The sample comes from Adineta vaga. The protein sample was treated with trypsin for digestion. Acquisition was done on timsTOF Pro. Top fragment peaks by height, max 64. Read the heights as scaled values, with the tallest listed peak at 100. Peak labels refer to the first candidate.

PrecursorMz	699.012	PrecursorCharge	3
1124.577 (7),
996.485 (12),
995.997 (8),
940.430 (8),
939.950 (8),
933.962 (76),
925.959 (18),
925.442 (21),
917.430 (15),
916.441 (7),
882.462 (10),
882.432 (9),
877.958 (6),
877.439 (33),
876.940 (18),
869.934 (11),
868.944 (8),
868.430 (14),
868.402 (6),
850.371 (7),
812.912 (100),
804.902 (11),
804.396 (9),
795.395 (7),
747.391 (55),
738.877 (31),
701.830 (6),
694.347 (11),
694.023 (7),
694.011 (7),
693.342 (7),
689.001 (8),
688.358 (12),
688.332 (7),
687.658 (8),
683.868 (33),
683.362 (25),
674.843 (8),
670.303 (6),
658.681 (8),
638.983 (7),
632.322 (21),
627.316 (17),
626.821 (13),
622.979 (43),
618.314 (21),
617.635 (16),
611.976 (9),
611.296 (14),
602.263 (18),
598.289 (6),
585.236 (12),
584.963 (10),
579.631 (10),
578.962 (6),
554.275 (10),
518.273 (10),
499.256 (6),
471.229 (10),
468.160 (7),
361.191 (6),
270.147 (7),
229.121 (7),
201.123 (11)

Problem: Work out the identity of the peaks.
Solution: 632.322 [y(5)], 882.462 [y(7) +HL], 1124.577 [y(9) +QN], 626.821 [y(10)^2+ +Q], 683.362 [y(11)^2+ +L], 747.391 [y(12)^2+ +Q], 812.912 [y(13)^2+ +M], 876.940 [y(14)^2+ +Q], 584.963 [y(14)^3+], 933.962 [y(15)^2+ +N], 622.979 [y(15)^3+], 229.121 [b(2) +DI], 471.229 [b(4) +NQ], 602.263 [b(5) +M], 554.275 [y(9)-17^2+], 618.314 [y(10)-17^2+], 674.843 [y(11)-17^2+], 738.877 [y(12)-17^2+], 804.396 [y(13)-17^2+], 868.430 [y(14)-17^2+], 925.442 [y(15)-17^2+], 585.236 [b(5)-17], 201.123 [a(2)], 693.342 [precursor-17^3+], 683.868 [y(11)^2+ isotope], 804.902 [y(13)-17^2+ isotope], 877.439 [y(14)^2+ isotope]

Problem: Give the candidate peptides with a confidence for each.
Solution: DINQMQLQQNHLQDELK - 0.99